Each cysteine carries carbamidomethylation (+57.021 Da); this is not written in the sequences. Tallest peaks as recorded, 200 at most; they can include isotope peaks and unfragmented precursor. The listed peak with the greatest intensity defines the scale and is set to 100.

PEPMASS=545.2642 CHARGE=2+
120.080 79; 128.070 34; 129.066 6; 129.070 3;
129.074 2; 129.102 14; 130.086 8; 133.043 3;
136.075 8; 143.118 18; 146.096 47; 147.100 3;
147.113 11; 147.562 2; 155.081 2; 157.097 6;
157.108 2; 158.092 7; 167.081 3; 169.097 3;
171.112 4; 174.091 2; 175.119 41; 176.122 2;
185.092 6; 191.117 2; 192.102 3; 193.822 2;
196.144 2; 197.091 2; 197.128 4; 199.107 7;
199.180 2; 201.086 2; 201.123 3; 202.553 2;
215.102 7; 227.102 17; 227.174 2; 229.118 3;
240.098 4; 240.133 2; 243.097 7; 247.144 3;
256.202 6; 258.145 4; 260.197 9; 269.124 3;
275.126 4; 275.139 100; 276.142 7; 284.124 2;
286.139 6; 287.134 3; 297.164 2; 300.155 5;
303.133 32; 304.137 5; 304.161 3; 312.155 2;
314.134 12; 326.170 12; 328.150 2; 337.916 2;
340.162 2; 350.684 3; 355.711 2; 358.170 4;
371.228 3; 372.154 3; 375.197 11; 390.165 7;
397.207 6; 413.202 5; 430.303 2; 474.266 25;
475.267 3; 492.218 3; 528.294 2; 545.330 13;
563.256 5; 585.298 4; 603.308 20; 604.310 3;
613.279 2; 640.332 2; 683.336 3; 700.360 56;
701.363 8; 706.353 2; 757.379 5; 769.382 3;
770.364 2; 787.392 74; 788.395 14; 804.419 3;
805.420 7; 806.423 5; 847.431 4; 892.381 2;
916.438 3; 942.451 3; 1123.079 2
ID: [Delta:H(2)C(2)]-FESPEVAER (very likely)
Modified residues: an acetaldehyde adduct on the N-terminus
Precursor error: +0.0 ppm
Share of listed intensity explained: 73%
From protein: Heterogeneous nuclear ribonucleoprotein M (HNRNPM, P52272)
Explained peaks: 275.139 (a2), 120.080 (Imm-F), 787.392 (y7), 700.360 (y6), 146.096 (a1), 175.119 (y1), 303.133 (b2), 474.266 (y4), 603.308 (y5), 143.118 (internal VA-CO), 227.102 (internal PE), 788.395 (y7 isotope), 314.134 (internal ESP), 326.170 (internal PEV), 375.197 (y3), 701.363 (y6 isotope), 276.142 (a2 isotope), 199.107 (internal PE-CO), 158.092 (y1-NH3), 390.165 (b3), 185.092 (internal SP), 397.207 (internal PEVA), 157.097 (internal SP-CO), 413.202 (internal SPEV), 300.155 (internal EVA), 304.137 (b2 isotope), 585.298 (y5-H2O), 171.112 (internal VA), 358.170 (y3-NH3), 683.336 (y6-NH3), 916.438 (y8), 201.123 (internal EV-CO), 769.382 (y7-H2O), 372.154 (b3-H2O), 287.134 (y2-NH3), 167.081 (internal SP-H2O), 304.161 (y2), 229.118 (internal EV), 350.684 (y6++), 475.267 (y4 isotope), 604.310 (y5 isotope), 147.100 (a1 isotope), 201.086 (internal AE), 176.122 (y1 isotope), 174.091 (b1), 770.364 (y7-NH3), 157.108 (y1-H2O)

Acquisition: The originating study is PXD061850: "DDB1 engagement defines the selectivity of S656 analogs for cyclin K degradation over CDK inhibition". The analysed material came from Homo sapiens. Conditions of this sample: strain: OCI-AML5; material: cells. Proteins were proteolysed with trypsin. Setup: Q Exactive HF, HCD.